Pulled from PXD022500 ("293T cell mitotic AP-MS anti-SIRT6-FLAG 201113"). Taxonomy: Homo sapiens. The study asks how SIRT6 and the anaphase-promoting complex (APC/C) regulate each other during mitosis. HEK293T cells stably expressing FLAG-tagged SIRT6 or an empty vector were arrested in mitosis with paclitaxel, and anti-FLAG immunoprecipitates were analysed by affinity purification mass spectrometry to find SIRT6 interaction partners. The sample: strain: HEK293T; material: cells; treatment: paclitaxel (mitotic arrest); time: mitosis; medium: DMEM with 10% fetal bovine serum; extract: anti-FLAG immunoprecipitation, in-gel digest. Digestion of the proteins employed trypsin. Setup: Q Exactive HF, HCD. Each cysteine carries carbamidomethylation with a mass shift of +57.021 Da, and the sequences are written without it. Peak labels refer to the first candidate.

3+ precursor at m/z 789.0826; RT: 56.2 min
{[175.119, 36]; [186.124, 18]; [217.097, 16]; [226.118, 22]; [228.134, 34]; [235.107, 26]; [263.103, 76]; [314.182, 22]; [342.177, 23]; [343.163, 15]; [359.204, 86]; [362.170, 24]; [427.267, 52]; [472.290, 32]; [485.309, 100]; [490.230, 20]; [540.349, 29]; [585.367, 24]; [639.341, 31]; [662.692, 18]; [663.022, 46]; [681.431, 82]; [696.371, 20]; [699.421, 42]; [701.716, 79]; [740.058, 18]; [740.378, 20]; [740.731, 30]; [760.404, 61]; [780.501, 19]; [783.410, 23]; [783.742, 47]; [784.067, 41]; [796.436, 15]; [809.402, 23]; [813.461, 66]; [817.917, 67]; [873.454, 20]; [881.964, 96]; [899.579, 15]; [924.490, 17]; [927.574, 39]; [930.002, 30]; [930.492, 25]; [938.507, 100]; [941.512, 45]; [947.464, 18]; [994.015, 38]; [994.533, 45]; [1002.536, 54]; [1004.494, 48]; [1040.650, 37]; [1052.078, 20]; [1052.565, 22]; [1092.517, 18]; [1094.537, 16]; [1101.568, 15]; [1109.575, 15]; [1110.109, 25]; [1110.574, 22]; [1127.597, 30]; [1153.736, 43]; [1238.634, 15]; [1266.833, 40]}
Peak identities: 175.119: y1; 228.134: y4-NH3^2; 235.107: a2; 263.103: b2; 342.177: y3-NH3; 343.163: int DVQ; 359.204: y3; 362.170: b3; 472.290: y4; 490.230: b4; 585.367: y5; 699.421: y6; 701.716: y17^3; 740.058: y18^3; 760.404: y12^2; 783.410: prec-NH3^3; 783.742: prec-NH3^3 13C; 796.436: y7-NH3; 809.402: y13-NH3^2; 813.461: y7; 817.917: y13^2; 873.454: y14-NH3^2; 881.964: y14^2; 924.490: y8-NH3; 930.002: y15-NH3^2; 938.507: y15^2; 941.512: y8; 947.464: b15^2; 994.015: y16-NH3^2; 1002.536: y16^2; 1052.078: y17^2; 1092.517: b9-H2O; 1109.575: y18^2; 1110.574: y9-NH3; 1127.597: y9; 1238.634: b10
Peptide matches:
  FDVQLKDLEKWQNNLLPSR and a sodium ion in place of a proton (+21.982 Da), position not fixed by the fragments (fairly confident)
From protein: Small ribosomal subunit protein uS8 (RPS15A, P62244); Protein positions: 79-97; Observed mass: 2364.226 Da